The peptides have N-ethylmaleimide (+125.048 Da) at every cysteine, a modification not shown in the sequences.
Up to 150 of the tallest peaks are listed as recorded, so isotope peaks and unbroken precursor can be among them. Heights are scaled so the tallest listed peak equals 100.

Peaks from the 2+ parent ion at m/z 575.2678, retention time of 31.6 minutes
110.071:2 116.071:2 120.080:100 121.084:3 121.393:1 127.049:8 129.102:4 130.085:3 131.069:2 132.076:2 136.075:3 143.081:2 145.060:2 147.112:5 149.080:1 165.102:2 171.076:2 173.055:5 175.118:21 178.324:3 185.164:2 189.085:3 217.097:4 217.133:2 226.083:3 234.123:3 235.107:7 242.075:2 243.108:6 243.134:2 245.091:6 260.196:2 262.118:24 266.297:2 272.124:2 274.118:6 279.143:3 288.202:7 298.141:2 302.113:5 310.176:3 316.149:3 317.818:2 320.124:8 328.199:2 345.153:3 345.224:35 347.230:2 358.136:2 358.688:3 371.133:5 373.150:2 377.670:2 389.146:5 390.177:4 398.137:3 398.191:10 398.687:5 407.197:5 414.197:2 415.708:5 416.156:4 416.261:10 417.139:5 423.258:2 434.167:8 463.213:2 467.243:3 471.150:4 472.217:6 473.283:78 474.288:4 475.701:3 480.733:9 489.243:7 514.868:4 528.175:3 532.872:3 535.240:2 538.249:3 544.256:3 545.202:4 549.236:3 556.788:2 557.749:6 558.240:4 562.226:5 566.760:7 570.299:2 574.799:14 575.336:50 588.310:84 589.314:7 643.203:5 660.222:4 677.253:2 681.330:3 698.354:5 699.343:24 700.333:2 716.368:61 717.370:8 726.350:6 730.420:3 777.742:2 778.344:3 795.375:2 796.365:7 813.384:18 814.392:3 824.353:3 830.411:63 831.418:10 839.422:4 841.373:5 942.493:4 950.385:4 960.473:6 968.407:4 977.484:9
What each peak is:
120.080: immonium F
121.084: immonium F isotope
145.060: a2
173.055: b2
175.118: y1
234.123: internal FN-CO
243.108: internal NQ
262.118: internal FN
288.202: y2
302.113: b3-H2O
320.124: b3
328.199: y3-NH3
345.224: y3
358.136: internal NQD
358.688: y7 2+
390.177: internal FNQ
407.197: y8-NH3 2+
415.708: y8 2+
416.156: b4-H2O
416.261: y4
417.139: b4-NH3
434.167: b4
473.283: y5
474.288: y5 isotope
480.733: y9-NH3 2+
489.243: y9 2+
545.202: b5-NH3
562.226: b5
566.760: p-NH3 2+
570.299: y6-H2O
588.310: y6
589.314: y6 isotope
660.222: b6-NH3
677.253: b6
698.354: y7-H2O
699.343: y7-NH3
716.368: y7
717.370: y7 isotope
813.384: y8-NH3
814.392: y8-NH3 isotope
830.411: y8
831.418: y8 isotope
977.484: y9
Interpretation: GDFNQDGAGLR, 99%
Mass error: -0.0 ppm; Matched intensity: 68%; Residues the ladder does not order: G1-D2

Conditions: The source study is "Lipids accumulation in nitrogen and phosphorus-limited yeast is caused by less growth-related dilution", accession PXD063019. The study covers Yarrowia lipolytica and Rhodotorula toruloides. Sample details: strain: IFO0880; material: cells; method: label-free data-dependent acquisition, Orbitrap Fusion Lumos. The peptides come from proteins digested with trypsin. Method used for fragmentation: HCD.